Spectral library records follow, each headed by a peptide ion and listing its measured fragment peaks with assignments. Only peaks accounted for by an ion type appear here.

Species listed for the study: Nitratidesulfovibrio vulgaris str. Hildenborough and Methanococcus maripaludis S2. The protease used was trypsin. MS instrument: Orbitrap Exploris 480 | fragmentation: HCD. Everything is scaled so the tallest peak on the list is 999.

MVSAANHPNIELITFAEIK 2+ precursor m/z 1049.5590
110.071|85 (immonium H)
120.081|141 (immonium F)
129.102|162 (y(1)-H2O+)
130.087|96 (y(1)-NH3+)
147.113|259 (y(1)+)
203.122|134 (a(2)+)
231.116|105 (b(2)+)
260.198|432 (y(2)+)
318.149|81 (b(3)+)
320.161|90 (internal TFA)
348.157|102 (internal FAE)
371.177|77 (b(4)-H2O+)
371.232|118 (y(3)-H2O+)
389.242|160 (y(3)+)
449.205|124 (internal TFAE)
567.318|80 (internal PNIEL)
574.267|145 (b(6)+)
582.777|145 (b(11)++)
607.347|197 (y(5)+)
639.321|218 (b(12)++)
683.330|445 (a(7)+)
695.861|107 (b(13)++)
708.394|380 (y(6)+)
711.326|875 (b(7)+)
737.381|330 (b(14)-H2O++)
746.387|193 (b(14)++)
754.415|105 (y(13)-NH3++)
762.928|125 (y(13)++)
763.428|158 (y(13)++ 13C)
810.917|112 (b(15)-H2O++)
811.420|137 (b(15)-H2O++ 13C)
819.944|98 (y(14)++)
820.446|117 (y(14)++ 13C)
821.481|101 (y(7)+)
890.988|75 (y(16)++)
891.490|103 (y(16)++ 13C)
1035.506|101 (b(10)+)
1041.051|357 (precursor-NH3++)
1164.547|206 (b(11)+)
1277.632|278 (b(12)+)
1387.789|999 (y(12)+)
1390.718|307 (b(13)+)
1473.767|76 (b(14)-H2O+)
1474.746|80 (b(14)-NH3+)
1491.770|99 (b(14)+)
1492.764|107 (b(14)+ 13C)
1524.844|110 (y(13)+)
1638.873|101 (y(14)+)
1639.866|115 (y(14)+ 13C)
1838.919|108 (b(17)+)
1839.915|144 (b(17)+ 13C)
How sure: 99%

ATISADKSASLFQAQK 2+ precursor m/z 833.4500
101.071|207 (immonium Q)
120.081|217 (immonium F)
129.103|541 (y(1)-H2O+)
130.087|138 (y(1)-NH3+)
147.113|336 (y(1)+)
173.093|245 (b(2)+)
200.104|87 (internal QA)
244.131|121 (internal DK)
257.162|168 (y(2)-H2O+)
258.147|242 (y(2)-NH3+)
268.166|560 (b(3)-H2O+)
275.172|251 (y(2)+)
286.177|85 (b(3)+)
346.211|551 (y(3)+)
355.201|200 (b(4)-H2O+)
373.211|160 (b(4)+)
387.191|159 (internal ISAD)
402.202|94 (internal SADK)
426.238|156 (b(5)-H2O+)
457.245|114 (y(4)-NH3+)
458.228|99 (b(10)-NH3++)
554.313|162 (y(10)++)
559.279|157 (b(6)+)
621.337|344 (y(5)+)
682.356|85 (y(13)-NH3++)
690.862|603 (y(13)++)
734.425|161 (y(6)+)
747.403|533 (y(14)++)
760.387|84 (b(15)++)
774.399|219 (b(8)+)
797.930|193 (y(15)++)
821.456|365 (y(7)+)
824.440|590 (precursor-H2O++)
827.427|114 (b(9)-H2O+)
845.443|133 (b(9)+)
892.490|344 (y(8)+)
932.471|150 (b(10)+)
979.525|999 (y(9)+)
1027.551|138 (b(11)-H2O+)
1045.555|252 (b(11)+)
1107.613|486 (y(10)+)
1174.623|86 (b(12)-H2O+)
1192.625|219 (b(12)+)
1222.649|544 (y(11)+)
1293.689|338 (y(12)+)
1320.695|175 (b(13)+)
1380.714|517 (y(13)+)
1391.724|154 (b(14)+)
How sure: 99%